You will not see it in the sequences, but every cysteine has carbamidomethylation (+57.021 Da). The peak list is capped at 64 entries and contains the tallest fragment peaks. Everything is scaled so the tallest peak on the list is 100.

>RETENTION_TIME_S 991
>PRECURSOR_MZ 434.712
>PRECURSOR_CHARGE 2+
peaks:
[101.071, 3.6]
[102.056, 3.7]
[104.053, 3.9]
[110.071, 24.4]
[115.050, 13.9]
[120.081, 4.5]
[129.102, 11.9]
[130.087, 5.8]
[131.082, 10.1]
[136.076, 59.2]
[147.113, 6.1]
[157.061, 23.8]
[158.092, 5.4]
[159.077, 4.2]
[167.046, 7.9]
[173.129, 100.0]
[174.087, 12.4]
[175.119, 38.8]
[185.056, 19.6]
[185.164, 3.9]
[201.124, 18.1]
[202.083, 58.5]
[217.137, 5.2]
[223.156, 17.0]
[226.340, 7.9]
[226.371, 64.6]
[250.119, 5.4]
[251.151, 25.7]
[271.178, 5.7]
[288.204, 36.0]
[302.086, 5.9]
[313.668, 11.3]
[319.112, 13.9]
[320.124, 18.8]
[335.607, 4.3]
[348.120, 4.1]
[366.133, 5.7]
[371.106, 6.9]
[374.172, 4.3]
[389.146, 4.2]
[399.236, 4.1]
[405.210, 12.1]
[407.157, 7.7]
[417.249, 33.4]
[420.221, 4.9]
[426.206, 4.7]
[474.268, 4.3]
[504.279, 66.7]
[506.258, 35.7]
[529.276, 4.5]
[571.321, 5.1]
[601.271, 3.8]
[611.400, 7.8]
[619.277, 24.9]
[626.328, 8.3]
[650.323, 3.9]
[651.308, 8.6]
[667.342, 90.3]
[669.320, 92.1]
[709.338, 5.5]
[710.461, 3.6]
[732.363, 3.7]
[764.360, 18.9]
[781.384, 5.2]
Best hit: SNYSELR
How sure: confident, 99%
Other contenders: nothing close
Modified residues: none | Formula: C36H57N11O14 | Monoisotopic mass: 867.4086 Da | Matched intensity: 40% | Backbone bonds with an ion: 6 of 6 | From protein: LINE-1 retrotransposable element ORF1 protein (L1RE1, Q9UN81) | Taxon: Homo sapiens
Marked peaks: y(1) (175.119), y(2) (288.204), y(3) (417.249), y(4) (504.279), y(5) (667.342), y(6) (781.384), b(2) (202.083), y(1)-NH3 (158.092), y(2)-NH3 (271.178), y(3)-H2O (399.236), y(6)-NH3 (764.360), b(2)-NH3 (185.056), b(3)-NH3 (348.120), a(2) (174.087), imm. E (102.056), imm. Y (136.076)

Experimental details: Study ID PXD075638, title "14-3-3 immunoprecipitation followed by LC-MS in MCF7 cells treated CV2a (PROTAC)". The sample was sourced from Homo sapiens. The proteins underwent trypsin digestion. Data were collected with HCD fragmentation on Orbitrap Exploris 480.